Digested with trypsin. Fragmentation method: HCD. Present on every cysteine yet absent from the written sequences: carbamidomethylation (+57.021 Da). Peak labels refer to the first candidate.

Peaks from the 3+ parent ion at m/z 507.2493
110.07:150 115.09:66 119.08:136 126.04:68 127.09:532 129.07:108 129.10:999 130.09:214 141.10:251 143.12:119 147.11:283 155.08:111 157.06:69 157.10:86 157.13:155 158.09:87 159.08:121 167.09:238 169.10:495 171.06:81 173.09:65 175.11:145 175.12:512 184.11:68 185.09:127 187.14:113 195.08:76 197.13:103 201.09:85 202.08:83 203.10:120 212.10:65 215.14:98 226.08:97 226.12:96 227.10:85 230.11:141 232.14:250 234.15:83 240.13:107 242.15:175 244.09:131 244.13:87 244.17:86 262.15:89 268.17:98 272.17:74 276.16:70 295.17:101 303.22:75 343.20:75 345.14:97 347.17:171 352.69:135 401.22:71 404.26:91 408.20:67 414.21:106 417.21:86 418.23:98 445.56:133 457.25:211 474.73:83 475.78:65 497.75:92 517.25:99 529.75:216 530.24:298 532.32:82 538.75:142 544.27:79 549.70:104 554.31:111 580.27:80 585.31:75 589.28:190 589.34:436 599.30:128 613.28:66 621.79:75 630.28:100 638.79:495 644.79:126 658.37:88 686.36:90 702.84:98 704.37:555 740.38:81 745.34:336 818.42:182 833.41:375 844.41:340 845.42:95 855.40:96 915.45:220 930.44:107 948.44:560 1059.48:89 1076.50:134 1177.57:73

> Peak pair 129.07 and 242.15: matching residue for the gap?
The observed gap, 113.08, agrees with the residue mass of leucine or isoleucine (L/I), 113.08.

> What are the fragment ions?
175.12,y1
303.22,y2
404.26,y3
532.32,y4
589.34,y5
295.17,y5++
704.37,y6
352.69,y6++
833.41,y7
417.21,y7++
948.44,y8
474.73,y8++
1076.50,y9
538.75,y9++
589.28,y10++
129.07,b2
242.15,b3
343.20,b4
158.09,y1-NH3
686.36,y6-H2O
408.20,y7-H2O++
930.44,y8-H2O
1059.48,y9-NH3
529.75,y9-H2O++
530.24,y9-NH3++
580.27,y10-H2O++
345.14,int TQD

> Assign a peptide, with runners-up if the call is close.
GALTTQDEN(deam)GQTKR [very strong]